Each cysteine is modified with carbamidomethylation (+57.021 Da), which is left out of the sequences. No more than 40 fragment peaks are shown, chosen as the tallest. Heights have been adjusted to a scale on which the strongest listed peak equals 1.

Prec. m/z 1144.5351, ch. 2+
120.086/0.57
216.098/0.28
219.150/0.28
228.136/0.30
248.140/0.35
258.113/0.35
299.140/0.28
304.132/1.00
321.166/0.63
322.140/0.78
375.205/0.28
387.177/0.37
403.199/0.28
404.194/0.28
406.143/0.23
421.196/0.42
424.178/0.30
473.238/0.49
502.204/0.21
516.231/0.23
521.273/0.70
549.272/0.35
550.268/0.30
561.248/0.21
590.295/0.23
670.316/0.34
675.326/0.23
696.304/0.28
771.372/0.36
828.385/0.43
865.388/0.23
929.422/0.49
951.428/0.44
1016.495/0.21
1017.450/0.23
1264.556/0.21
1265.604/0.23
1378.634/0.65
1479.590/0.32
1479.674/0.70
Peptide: SSFVQFLTNTFSTGSYNLM(+15.99)K
Confidence in the match: high, 90%
Error: -12.0 ppm; Share of listed intensity explained: 40%; Bonds covered: 8 of 19; Source protein: Cag pathogenicity island protein (cagA, Q8KZH4); Location: 1139-1158; Organism: Helicobacter pylori; Observed mass: 2287.056 Da; Order taken from the database: S1-F3, V4-Q5, F6-L7, N9-S12, S15-Y16, N17-K20
Explained peaks:
m/z 304.132: b3-H2O
m/z 322.140: b3
m/z 521.273: y4
m/z 1479.674: y13
m/z 1378.634: y12
m/z 929.422: y8
m/z 828.385: y7
m/z 771.372: y6
m/z 549.272: b5
m/z 375.205: internal-FVQ
m/z 403.199: b4-H2O

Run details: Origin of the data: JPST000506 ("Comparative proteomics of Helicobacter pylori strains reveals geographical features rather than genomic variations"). Recorded for this sample: organism: Helicobacter pylori. Digestion enzyme: trypsin.